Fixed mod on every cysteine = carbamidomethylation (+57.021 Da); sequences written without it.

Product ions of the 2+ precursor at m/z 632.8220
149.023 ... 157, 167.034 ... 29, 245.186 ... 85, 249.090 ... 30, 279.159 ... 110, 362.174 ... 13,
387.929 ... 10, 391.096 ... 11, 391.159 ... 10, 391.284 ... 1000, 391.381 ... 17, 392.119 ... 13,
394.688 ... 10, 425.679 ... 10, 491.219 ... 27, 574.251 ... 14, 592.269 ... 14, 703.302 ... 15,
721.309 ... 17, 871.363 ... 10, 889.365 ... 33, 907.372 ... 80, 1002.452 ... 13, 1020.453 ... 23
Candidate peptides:
  TM[Oxidation]LETEEGILL, 0.99
Modifications: oxidation on M2 | Calculated mass: 1263.6268 Da | Precursor error: +2.1 ppm | Matched intensity: 21% | Termini: one end was not made by the enzyme | Order not fixed by the main ion series: T1-M2, E7-G8
Assignments: 245.186 (y2) | 249.090 (b2) | 362.174 (b3) | 491.219 (b4) | 574.251 (b5-H2O) | 592.269 (b5) | 703.302 (b6-H2O) | 721.309 (b6) | 889.365 (b8-H2O) | 907.372 (b8) | 1002.452 (b9-H2O) | 1020.453 (b9)

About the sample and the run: Taxon: Homo sapiens. Proteolytic enzyme: trypsin. The fragmentation method was HCD, and the measurements were made on LTQ Orbitrap Velos.